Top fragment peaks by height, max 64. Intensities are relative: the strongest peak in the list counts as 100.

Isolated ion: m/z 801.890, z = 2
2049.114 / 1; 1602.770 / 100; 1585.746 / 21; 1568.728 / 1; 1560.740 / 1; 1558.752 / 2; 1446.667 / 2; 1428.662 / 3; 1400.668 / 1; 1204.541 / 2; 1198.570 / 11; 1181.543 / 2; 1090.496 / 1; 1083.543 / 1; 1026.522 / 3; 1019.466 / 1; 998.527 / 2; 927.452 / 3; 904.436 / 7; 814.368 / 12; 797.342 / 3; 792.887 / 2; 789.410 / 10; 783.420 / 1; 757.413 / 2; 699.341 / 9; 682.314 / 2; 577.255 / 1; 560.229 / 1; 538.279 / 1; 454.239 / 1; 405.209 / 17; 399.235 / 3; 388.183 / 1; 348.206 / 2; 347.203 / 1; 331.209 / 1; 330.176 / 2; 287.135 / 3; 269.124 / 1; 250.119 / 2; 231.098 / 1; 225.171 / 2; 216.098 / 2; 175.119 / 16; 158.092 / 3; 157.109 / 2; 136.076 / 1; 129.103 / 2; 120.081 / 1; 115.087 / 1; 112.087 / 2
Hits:
  RLENADDLVGDTER | 99%
Mods: none
Formula: C64H107N21O27
Calculated mass: 1601.7645 Da
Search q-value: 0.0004
Order taken from the database: L2-E3, T12-E13
Annotation:
immonium R-NH3: 112.087
y1-H2O: 157.109
y1-NH3: 158.092
y1: 175.119
internal TE: 231.098
y2-NH3: 287.135
y3-NH3: 388.183
b3: 399.235
y3: 405.209
y5-NH3: 560.229
y5: 577.255
b6-NH3: 682.314
b6: 699.341
y7: 789.410
prec-H2O++: 792.887
b7-NH3: 797.342
b7: 814.368
y8: 904.436
b8: 927.452
a9: 998.527
y9: 1019.466
b9: 1026.522
b10: 1083.543
y10: 1090.496
b11-NH3: 1181.543
b11: 1198.570
y11: 1204.541
a13: 1400.668
b13: 1428.662
y13: 1446.667
prec: 1602.770

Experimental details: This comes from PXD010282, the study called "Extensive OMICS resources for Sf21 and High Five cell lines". Organisms in this study: Spodoptera frugiperda and Trichoplusia ni. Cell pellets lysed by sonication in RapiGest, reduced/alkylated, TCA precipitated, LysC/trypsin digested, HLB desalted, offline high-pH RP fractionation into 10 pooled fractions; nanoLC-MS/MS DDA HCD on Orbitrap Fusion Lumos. Recorded for this sample: strain: Sf21; material: cells; extract: tryptic peptides, high pH reversed-phase prefractionated; method: MaxQuant Andromeda peak list, HCD FTMS. The enzyme used for digestion was trypsin. Multiply charged fragments may be listed at their singly charged m/z, since the data were charge-deconvoluted.